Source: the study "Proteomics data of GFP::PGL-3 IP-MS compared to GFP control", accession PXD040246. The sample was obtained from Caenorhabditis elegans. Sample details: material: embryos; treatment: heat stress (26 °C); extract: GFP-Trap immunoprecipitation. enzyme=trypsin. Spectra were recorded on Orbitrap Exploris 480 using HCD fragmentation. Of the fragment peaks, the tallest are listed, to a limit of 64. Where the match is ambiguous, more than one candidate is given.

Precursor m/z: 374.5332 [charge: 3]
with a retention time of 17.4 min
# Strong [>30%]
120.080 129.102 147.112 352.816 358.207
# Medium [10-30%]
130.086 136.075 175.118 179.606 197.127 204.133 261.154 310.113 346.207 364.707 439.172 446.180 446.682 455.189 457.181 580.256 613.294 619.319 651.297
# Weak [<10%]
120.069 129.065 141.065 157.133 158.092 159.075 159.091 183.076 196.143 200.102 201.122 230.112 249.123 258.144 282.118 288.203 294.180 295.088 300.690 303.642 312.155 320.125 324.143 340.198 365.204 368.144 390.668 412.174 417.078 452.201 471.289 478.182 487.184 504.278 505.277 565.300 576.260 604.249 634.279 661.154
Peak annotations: {"y1-H2O": 129.102, "y4": 358.207, "y1": 147.112, "y1-NH3": 130.086, "y3": 261.154, "b5": 651.297, "y4^2": 179.606, "b4": 580.256, "y2": 204.133, "b2": 324.143, "b3": 452.201, "b4-NH3^2": 282.118, "imm(W)": 159.091, "y5": 471.289, "y4-H2O": 340.198}
Proposed peptide: WHQQALPGGK
Confidence: very strong, 99%
Modified residues: none
Elemental formula: C51H76N16O13
Precursor error: -0.0 ppm
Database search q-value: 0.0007
Source protein: DZF domain-containing protein (zfr-1, E9RKC7)
Location: 236-245
Neutral mass: 1120.578 Da
Residues the ladder does not order: W1-H2